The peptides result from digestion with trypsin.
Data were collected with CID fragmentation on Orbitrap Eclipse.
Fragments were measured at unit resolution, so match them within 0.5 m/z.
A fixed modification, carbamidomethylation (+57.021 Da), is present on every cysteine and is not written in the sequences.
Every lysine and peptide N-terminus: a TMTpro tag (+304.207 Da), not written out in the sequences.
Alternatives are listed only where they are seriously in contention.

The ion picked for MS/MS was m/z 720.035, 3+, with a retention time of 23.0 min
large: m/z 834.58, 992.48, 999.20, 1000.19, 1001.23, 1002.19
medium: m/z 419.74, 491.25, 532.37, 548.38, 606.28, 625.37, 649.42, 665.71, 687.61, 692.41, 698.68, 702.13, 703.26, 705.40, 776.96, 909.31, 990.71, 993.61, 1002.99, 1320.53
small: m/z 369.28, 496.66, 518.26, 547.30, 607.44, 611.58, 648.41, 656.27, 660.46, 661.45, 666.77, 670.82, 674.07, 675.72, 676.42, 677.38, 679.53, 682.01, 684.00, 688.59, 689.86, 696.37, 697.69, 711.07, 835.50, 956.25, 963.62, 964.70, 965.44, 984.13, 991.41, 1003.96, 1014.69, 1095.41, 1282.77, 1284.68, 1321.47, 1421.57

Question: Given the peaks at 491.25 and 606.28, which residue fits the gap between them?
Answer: It works out to 115.03, which fits aspartate (D) (residue mass 115.03).

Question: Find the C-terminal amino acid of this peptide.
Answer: R, that is, arginine.

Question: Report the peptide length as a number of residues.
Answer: It has 15 residues.

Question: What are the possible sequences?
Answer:
1. KTPGAGESSEDNSDR | confident, 99%

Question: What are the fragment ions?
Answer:
491.25: y4
606.28: y5
909.31: y8
1095.41: y10
548.38: y10(2+)
1320.53: y13
1421.57: y14
369.28: b1(2+)
419.74: b2(2+)
532.37: b5(2+)
625.37: b7(2+)
776.96: b10(2+)
834.58: b11(2+)
992.48: b14(2+)
607.44: y5 isotope
1321.47: y13 isotope

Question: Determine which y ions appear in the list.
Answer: y4, y5, y8, y10, y13 and y14.

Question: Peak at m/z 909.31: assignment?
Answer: You are looking at y8 at m/z 909.31, which corresponds to the last 8 residues (SSEDNSDR), charge 1+.